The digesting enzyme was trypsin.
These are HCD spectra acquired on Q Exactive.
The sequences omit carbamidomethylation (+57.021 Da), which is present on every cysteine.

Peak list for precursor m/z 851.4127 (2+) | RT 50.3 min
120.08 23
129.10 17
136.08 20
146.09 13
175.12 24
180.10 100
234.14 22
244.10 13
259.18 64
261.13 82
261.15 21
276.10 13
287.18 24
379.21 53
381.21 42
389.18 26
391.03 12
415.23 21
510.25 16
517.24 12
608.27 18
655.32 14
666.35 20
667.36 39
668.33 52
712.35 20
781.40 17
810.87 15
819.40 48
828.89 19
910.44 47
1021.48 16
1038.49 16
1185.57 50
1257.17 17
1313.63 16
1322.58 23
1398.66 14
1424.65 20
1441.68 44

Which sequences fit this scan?
IM(ox)QQFQELSAEFSK
Confidence: 0.99

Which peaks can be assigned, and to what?
imm. F: 120.08
y1-H2O: 129.10
y2: 234.14
b2: 261.13
int M(ox)Q: 276.10
y3: 381.21
b3: 389.18
y4: 510.25
b4: 517.24
y6: 668.33
y12-H2O^2+: 712.35
y7: 781.40
y8: 910.44
y9-NH3: 1021.48
y9: 1038.49
y10: 1185.57
y11: 1313.63
y12-NH3: 1424.65
y12: 1441.68

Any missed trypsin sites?
Missed sites: 0.

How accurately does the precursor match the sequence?
The expected m/z is 851.4113, making the error +1.7 ppm.